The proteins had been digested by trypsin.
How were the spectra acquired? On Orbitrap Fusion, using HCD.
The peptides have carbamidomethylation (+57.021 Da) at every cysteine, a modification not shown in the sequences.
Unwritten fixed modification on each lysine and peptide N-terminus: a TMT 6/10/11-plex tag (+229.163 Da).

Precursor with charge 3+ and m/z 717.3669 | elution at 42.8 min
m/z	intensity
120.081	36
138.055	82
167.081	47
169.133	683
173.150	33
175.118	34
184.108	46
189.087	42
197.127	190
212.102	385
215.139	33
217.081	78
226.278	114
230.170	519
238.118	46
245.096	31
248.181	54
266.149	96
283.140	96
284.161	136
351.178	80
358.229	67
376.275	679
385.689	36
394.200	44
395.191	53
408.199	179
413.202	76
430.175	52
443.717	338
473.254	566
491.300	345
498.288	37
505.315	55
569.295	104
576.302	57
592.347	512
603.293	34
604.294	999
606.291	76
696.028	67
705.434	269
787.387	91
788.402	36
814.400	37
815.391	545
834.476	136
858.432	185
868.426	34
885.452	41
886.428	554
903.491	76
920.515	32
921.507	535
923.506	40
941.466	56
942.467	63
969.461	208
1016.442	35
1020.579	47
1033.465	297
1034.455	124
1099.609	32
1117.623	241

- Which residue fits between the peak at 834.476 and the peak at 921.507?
  The difference is 87.031, which corresponds to serine (S), residue mass 87.032.

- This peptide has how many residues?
  The peptide has 15 residues.

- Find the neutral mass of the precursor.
  Taking the proton mass 1.00728 off the m/z and then multiplying by 3 gives 2149.079 Da.

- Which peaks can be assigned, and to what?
  604.29 b3, 169.13 int PV-CO, 376.28 y1, 473.25 b2, 886.43 b6, 815.39 b5, 921.51 y6, 230.17 cleaved tag, 592.35 y3, 212.10 int PN, 491.30 y2, 1033.47 b7, 705.43 y4, 1117.62 y8, 969.46 b7-CH4SO, 197.13 int PV, 858.43 a6, 834.48 y5, 284.16 int PVS, 283.14 int PNA, 266.15 int PVS-H2O, 217.08 int SE, 903.49 y6-H2O, 413.20 int PVSE, 358.23 b1, 576.30 a3, 430.18 int PNAM(ox), 1020.58 y7, 184.11 int PN-CO, 189.09 int SE-CO, 1016.44 b7-NH3, 868.43 b6-H2O, 215.14 int LT, 1099.61 y8-H2O, 245.10 int M(ox)P

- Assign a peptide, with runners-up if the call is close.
  QDMPNAM(ox)PVSELTDK
Assignment confidence: 0.99
Next best: none in contention

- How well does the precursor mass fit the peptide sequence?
  Computed m/z 717.3673, giving -0.6 ppm error.